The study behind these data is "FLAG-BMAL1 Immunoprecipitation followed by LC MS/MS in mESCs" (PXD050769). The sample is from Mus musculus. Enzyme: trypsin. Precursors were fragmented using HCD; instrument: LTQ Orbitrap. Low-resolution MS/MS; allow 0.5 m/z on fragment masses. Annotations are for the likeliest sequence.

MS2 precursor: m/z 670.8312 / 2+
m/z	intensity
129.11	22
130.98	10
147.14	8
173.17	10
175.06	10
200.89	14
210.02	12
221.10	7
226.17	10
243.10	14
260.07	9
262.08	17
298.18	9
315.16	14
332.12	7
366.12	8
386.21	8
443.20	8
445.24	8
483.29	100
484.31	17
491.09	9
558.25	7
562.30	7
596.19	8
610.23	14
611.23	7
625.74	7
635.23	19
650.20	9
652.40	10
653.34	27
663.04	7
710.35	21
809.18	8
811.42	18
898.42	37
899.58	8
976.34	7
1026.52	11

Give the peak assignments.
y1 = 175.06, y4 = 386.21, y5 = 483.29, y6 = 596.19, y7 = 710.35, y8 = 811.42, y9 = 898.42, y10 = 1026.52, y12²⁺ = 635.23, b3 = 315.16, b4 = 443.20, a2 = 173.17, y5 isotope = 484.31, y9 isotope = 899.58

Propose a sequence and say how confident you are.
1) AENQSTNLPGPGR, probability 0.99

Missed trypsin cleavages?
Missed cleavages: none.